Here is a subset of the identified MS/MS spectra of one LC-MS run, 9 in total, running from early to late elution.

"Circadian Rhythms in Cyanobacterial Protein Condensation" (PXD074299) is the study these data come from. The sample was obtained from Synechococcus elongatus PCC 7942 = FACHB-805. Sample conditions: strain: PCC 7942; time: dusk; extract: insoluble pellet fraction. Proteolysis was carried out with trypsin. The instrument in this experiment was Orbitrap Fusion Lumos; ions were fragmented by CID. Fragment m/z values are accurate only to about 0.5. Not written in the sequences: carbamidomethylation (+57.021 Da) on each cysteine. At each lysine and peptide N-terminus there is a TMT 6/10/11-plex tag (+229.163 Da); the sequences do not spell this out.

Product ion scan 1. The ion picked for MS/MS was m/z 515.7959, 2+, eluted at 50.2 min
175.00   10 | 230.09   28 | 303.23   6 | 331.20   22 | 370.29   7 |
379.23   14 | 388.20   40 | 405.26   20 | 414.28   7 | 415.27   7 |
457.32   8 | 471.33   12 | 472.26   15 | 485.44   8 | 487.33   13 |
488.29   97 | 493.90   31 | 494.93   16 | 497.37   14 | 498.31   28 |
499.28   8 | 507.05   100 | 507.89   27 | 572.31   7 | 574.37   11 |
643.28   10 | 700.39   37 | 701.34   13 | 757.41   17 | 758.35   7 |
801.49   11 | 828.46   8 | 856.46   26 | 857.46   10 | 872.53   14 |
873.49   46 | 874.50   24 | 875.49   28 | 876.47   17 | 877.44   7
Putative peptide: TGPSQGVR (confident)
Backbone bonds with an ion: 5 of 7
Taxon: Synechococcus elongatus
Interpreted peaks:
175.00   10 y1 | 230.09   28 y4^2+ | 303.23   6 a1 | 331.20   22 y3 or b1 | 370.29   7 b2-18 |
379.23   14 ? | 388.20   40 b2 | 405.26   20 ? | 414.28   7 ? | 415.27   7 ? |
457.32   8 a3 | 471.33   12 ? | 472.26   15 ? | 485.44   8 ? | 487.33   13 ? |
488.29   97 ? | 493.90   31 ? | 494.93   16 ? | 497.37   14 ? | 498.31   28 ? |
499.28   8 ? | 507.05   100 precursor-18^2+ | 507.89   27 ? | 572.31   7 b4 | 574.37   11 ? |
643.28   10 y6 | 700.39   37 y7 | 701.34   13 y7 iso1 | 757.41   17 b6 | 758.35   7 b6 iso1 |
801.49   11 ? | 828.46   8 a7 | 856.46   26 b7 | 857.46   10 b7 iso1 | 872.53   14 ? |
873.49   46 ? | 874.50   24 ? | 875.49   28 ? | 876.47   17 ? | 877.44   7 ?

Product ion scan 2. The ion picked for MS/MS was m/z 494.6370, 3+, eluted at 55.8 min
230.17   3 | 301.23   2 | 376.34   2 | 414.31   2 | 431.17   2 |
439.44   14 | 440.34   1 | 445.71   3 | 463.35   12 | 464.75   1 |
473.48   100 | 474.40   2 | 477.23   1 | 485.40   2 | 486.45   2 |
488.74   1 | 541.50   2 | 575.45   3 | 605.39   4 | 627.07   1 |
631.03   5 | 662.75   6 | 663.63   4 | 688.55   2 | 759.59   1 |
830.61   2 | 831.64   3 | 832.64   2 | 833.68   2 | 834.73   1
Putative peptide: LM(ox)DSGKK (probable)
Backbone bonds with an ion: 1 of 6
Taxon: Synechococcus elongatus
Interpreted peaks:
230.17   3 ? | 301.23   2 ? | 376.34   2 ? | 414.31   2 ? | 431.17   2 ? |
439.44   14 y4^2+ | 440.34   1 ? | 445.71   3 ? | 463.35   12 ? | 464.75   1 ? |
473.48   100 ? | 474.40   2 ? | 477.23   1 ? | 485.40   2 ? | 486.45   2 ? |
488.74   1 ? | 541.50   2 ? | 575.45   3 ? | 605.39   4 b3 | 627.07   1 ? |
631.03   5 ? | 662.75   6 ? | 663.63   4 ? | 688.55   2 ? | 759.59   1 ? |
830.61   2 ? | 831.64   3 ? | 832.64   2 ? | 833.68   2 ? | 834.73   1 ?

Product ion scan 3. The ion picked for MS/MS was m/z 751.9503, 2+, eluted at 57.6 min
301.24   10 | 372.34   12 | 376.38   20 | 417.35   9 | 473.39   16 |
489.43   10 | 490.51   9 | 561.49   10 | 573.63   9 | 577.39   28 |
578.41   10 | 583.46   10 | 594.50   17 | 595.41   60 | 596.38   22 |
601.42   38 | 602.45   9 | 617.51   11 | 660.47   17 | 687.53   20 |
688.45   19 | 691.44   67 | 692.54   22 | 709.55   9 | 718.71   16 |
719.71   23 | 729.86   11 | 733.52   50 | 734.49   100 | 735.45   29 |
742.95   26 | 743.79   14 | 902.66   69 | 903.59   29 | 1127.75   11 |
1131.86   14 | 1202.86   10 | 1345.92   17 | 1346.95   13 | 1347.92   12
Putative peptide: AATQPSTQLK (confident)
Backbone bonds with an ion: 7 of 9
Interpreted peaks:
301.24   10 b1 | 372.34   12 b2 | 376.38   20 y1 | 417.35   9 ? | 473.39   16 b3 |
489.43   10 y2 | 490.51   9 ? | 561.49   10 ? | 573.63   9 ? | 577.39   28 ? |
578.41   10 ? | 583.46   10 b4-18 | 594.50   17 ? | 595.41   60 ? | 596.38   22 ? |
601.42   38 b4 | 602.45   9 b4 iso1 | 617.51   11 y3 | 660.47   17 ? | 687.53   20 ? |
688.45   19 ? | 691.44   67 ? | 692.54   22 ? | 709.55   9 ? | 718.71   16 ? |
719.71   23 ? | 729.86   11 ? | 733.52   50 ? | 734.49   100 ? | 735.45   29 ? |
742.95   26 precursor-18^2+ | 743.79   14 ? | 902.66   69 y6 | 903.59   29 y6 iso1 | 1127.75   11 b9 |
1131.86   14 y8 | 1202.86   10 y9 | 1345.92   17 ? | 1346.95   13 ? | 1347.92   12 ?

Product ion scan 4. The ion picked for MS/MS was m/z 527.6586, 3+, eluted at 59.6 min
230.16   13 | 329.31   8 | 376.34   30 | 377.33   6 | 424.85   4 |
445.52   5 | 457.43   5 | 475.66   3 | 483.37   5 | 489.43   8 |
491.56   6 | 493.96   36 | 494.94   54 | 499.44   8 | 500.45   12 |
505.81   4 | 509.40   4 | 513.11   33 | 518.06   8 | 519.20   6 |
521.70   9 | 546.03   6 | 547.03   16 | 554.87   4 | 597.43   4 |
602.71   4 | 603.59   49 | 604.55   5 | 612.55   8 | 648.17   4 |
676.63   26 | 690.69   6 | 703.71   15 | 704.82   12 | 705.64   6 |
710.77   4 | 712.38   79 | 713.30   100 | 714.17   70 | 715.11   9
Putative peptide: GTTPFKDK (confident)
Backbone bonds with an ion: 5 of 7
Taxon: Synechococcus elongatus
Interpreted peaks:
230.16   13 ? | 329.31   8 ? | 376.34   30 y1 | 377.33   6 y1 iso1 | 424.85   4 ? |
445.52   5 ? | 457.43   5 ? | 475.66   3 ? | 483.37   5 ? | 489.43   8 b3 or y4-18^2+ |
491.56   6 ? | 493.96   36 ? | 494.94   54 ? | 499.44   8 ? | 500.45   12 ? |
505.81   4 ? | 509.40   4 ? | 513.11   33 ? | 518.06   8 ? | 519.20   6 ? |
521.70   9 precursor-18^3+ | 546.03   6 b6^2+ | 547.03   16 y5^2+ | 554.87   4 ? | 597.43   4 y6^2+ |
602.71   4 ? | 603.59   49 b7^2+ | 604.55   5 ? | 612.55   8 ? | 648.17   4 y7^2+ |
676.63   26 ? | 690.69   6 ? | 703.71   15 ? | 704.82   12 ? | 705.64   6 ? |
710.77   4 ? | 712.38   79 ? | 713.30   100 ? | 714.17   70 ? | 715.11   9 ?

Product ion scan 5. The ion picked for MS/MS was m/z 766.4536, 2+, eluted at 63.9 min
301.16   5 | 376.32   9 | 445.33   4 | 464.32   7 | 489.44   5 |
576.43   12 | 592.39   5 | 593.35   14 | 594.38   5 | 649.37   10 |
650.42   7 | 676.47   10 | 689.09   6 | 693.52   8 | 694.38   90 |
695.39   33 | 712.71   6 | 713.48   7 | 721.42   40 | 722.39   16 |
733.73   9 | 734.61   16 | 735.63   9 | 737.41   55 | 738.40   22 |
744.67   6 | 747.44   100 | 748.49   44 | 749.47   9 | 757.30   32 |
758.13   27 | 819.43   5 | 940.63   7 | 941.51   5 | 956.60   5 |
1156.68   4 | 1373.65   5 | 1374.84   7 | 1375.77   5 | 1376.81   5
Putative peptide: TNFGIGHSIK (confident)
Backbone bonds with an ion: 7 of 9
Taxon: Synechococcus elongatus
Interpreted peaks:
301.16   5 ? | 376.32   9 y1 | 445.33   4 b2 | 464.32   7 ? | 489.44   5 y2 |
576.43   12 y3 | 592.39   5 b3 | 593.35   14 ? | 594.38   5 ? | 649.37   10 b4 |
650.42   7 ? | 676.47   10 ? | 689.09   6 ? | 693.52   8 ? | 694.38   90 ? |
695.39   33 ? | 712.71   6 ? | 713.48   7 y4 | 721.42   40 ? | 722.39   16 ? |
733.73   9 ? | 734.61   16 ? | 735.63   9 ? | 737.41   55 ? | 738.40   22 ? |
744.67   6 ? | 747.44   100 ? | 748.49   44 ? | 749.47   9 ? | 757.30   32 precursor-18^2+ |
758.13   27 ? | 819.43   5 b6 | 940.63   7 y7 | 941.51   5 y7 iso1 | 956.60   5 b7 |
1156.68   4 b9 | 1373.65   5 ? | 1374.84   7 ? | 1375.77   5 ? | 1376.81   5 ?

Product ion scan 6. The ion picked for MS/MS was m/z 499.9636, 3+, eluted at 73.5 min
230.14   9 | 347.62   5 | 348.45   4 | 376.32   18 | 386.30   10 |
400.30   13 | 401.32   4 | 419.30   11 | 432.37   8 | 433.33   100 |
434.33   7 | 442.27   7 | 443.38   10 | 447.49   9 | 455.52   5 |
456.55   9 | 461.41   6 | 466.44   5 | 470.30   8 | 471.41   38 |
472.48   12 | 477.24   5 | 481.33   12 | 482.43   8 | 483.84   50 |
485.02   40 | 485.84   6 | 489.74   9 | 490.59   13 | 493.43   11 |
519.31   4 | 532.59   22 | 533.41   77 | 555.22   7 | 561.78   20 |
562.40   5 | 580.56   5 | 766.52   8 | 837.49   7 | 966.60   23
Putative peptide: M(ox)LYLAEVGK (confident)
Backbone bonds with an ion: 5 of 8
Interpreted peaks:
230.14   9 ? | 347.62   5 ? | 348.45   4 ? | 376.32   18 y1 | 386.30   10 ? |
400.30   13 ? | 401.32   4 ? | 419.30   11 b5^2+ | 432.37   8 ? | 433.33   100 y2 |
434.33   7 y2 iso1 | 442.27   7 ? | 443.38   10 ? | 447.49   9 ? | 455.52   5 ? |
456.55   9 ? | 461.41   6 ? | 466.44   5 ? | 470.30   8 ? | 471.41   38 ? |
472.48   12 ? | 477.24   5 ? | 481.33   12 ? | 482.43   8 ? | 483.84   50 b6^2+ |
485.02   40 ? | 485.84   6 ? | 489.74   9 ? | 490.59   13 ? | 493.43   11 ? |
519.31   4 ? | 532.59   22 y3 | 533.41   77 b7^2+ | 555.22   7 ? | 561.78   20 b8^2+ or y8^2+ |
562.40   5 ? | 580.56   5 ? | 766.52   8 b4 | 837.49   7 b5 | 966.60   23 b6

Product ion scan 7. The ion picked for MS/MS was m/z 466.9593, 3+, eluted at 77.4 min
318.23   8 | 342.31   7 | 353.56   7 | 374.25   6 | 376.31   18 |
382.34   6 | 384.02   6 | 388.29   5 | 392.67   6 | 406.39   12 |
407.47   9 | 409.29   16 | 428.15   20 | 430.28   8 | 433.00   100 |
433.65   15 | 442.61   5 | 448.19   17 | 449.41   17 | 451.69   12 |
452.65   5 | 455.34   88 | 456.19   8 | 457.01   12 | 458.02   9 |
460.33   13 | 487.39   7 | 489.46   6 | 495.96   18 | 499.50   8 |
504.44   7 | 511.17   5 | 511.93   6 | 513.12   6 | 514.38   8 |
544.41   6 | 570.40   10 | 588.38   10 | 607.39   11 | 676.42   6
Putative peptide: ILNLQTLQAR (probable)
Backbone bonds with an ion: 4 of 9
Interpreted peaks:
318.23   8 ? | 342.31   7 ? | 353.56   7 ? | 374.25   6 y3 | 376.31   18 ? |
382.34   6 ? | 384.02   6 ? | 388.29   5 ? | 392.67   6 ? | 406.39   12 b5^2+ or y7-18^2+ |
407.47   9 ? | 409.29   16 ? | 428.15   20 ? | 430.28   8 ? | 433.00   100 ? |
433.65   15 ? | 442.61   5 ? | 448.19   17 ? | 449.41   17 ? | 451.69   12 ? |
452.65   5 ? | 455.34   88 ? | 456.19   8 ? | 457.01   12 b6^2+ | 458.02   9 ? |
460.33   13 ? | 487.39   7 y4 | 489.46   6 ? | 495.96   18 ? | 499.50   8 ? |
504.44   7 ? | 511.17   5 ? | 511.93   6 ? | 513.12   6 ? | 514.38   8 ? |
544.41   6 ? | 570.40   10 b3 | 588.38   10 y5 | 607.39   11 ? | 676.42   6 ?

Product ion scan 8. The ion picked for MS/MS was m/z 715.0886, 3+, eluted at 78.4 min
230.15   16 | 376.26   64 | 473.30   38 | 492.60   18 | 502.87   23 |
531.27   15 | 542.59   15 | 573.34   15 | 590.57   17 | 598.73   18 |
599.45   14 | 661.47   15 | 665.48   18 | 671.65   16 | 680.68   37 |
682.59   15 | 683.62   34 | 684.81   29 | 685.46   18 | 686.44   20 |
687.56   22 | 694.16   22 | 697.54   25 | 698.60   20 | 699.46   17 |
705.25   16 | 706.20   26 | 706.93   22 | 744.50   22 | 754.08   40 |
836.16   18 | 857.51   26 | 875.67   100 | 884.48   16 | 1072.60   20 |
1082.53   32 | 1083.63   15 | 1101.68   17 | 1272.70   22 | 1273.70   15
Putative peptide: QQQLELIGPM(ox)VATLK (probable)
Backbone bonds with an ion: 5 of 14
Interpreted peaks:
230.15   16 ? | 376.26   64 y1 | 473.30   38 ? | 492.60   18 ? | 502.87   23 y7^2+ |
531.27   15 y8^2+ | 542.59   15 ? | 573.34   15 y3-17 | 590.57   17 y3 | 598.73   18 ? |
599.45   14 ? | 661.47   15 y4 | 665.48   18 ? | 671.65   16 ? | 680.68   37 ? |
682.59   15 ? | 683.62   34 b10-18^2+ | 684.81   29 ? | 685.46   18 ? | 686.44   20 ? |
687.56   22 ? | 694.16   22 ? | 697.54   25 ? | 698.60   20 ? | 699.46   17 ? |
705.25   16 ? | 706.20   26 ? | 706.93   22 ? | 744.50   22 ? | 754.08   40 ? |
836.16   18 ? | 857.51   26 ? | 875.67   100 b14-18^2+ | 884.48   16 b14^2+ or y14-18^2+ | 1072.60   20 ? |
1082.53   32 b7 | 1083.63   15 b7 iso1 | 1101.68   17 ? | 1272.70   22 ? | 1273.70   15 ?

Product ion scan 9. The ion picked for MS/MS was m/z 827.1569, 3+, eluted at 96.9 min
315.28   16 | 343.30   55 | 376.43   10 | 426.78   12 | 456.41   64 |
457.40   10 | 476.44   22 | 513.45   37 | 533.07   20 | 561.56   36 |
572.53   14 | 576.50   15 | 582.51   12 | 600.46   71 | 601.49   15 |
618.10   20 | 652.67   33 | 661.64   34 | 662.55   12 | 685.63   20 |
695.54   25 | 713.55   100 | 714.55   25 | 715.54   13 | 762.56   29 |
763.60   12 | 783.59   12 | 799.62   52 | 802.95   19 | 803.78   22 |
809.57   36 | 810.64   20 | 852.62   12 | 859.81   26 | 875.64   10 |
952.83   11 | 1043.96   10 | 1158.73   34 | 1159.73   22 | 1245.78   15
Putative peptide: VILCHVLGLSPADIWSIK (confident)
Backbone bonds with an ion: 10 of 17
Interpreted peaks:
315.28   16 ? | 343.30   55 ? | 376.43   10 y1 | 426.78   12 b5^2+ | 456.41   64 ? |
457.40   10 ? | 476.44   22 b6^2+ | 513.45   37 ? | 533.07   20 b7^2+ | 561.56   36 b8^2+ |
572.53   14 ? | 576.50   15 y3 | 582.51   12 ? | 600.46   71 ? | 601.49   15 ? |
618.10   20 b9^2+ | 652.67   33 b10-18^2+ | 661.64   34 b10^2+ | 662.55   12 ? | 685.63   20 ? |
695.54   25 ? | 713.55   100 ? | 714.55   25 ? | 715.54   13 ? | 762.56   29 y4 |
763.60   12 y4 iso1 | 783.59   12 ? | 799.62   52 ? | 802.95   19 b13^2+ | 803.78   22 ? |
809.57   36 ? | 810.64   20 ? | 852.62   12 b5 | 859.81   26 b14^2+ | 875.64   10 y5 |
952.83   11 b15^2+ | 1043.96   10 ? | 1158.73   34 y8 | 1159.73   22 y8 iso1 | 1245.78   15 y9